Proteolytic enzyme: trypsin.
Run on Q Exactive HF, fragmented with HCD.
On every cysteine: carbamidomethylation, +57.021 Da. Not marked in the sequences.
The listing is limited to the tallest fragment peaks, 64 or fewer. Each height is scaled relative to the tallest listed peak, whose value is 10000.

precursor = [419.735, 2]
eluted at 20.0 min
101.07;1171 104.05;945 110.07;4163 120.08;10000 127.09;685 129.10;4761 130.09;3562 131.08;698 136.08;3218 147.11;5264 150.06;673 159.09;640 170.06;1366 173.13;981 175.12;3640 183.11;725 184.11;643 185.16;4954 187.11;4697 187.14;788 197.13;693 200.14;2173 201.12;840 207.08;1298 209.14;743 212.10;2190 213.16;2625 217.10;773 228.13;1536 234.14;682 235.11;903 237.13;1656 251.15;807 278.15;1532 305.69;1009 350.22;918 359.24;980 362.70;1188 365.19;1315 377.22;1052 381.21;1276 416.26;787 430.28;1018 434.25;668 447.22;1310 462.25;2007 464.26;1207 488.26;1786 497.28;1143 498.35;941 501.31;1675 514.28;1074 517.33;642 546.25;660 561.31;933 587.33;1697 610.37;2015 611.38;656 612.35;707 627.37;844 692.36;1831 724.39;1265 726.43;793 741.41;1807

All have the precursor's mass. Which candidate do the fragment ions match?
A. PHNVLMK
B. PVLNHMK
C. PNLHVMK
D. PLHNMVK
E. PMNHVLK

PNLHVMK, candidate C. Matched b and y ions: 5 for A, 6 for B, 10 for C, 5 for D and 5 for E.

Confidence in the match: 99%
Marked peaks: 147.11 [y1], 129.10 [y1-H2O], 110.07 [imm H], 130.09 [y1-NH3], 212.10 [b2], 462.25 [b4], 692.36 [b6], 741.41 [y6], 278.15 [y2], 365.19 [int. NLH], 724.39 [y6-NH3], 464.26 [int. NLHV], 362.70 [y6-NH3(2+)], 514.28 [y4], 377.22 [y3], 104.05 [imm M], 561.31 [b5], 350.22 [int. LHV], 627.37 [y5], 434.25 [a4], 184.11 [a2]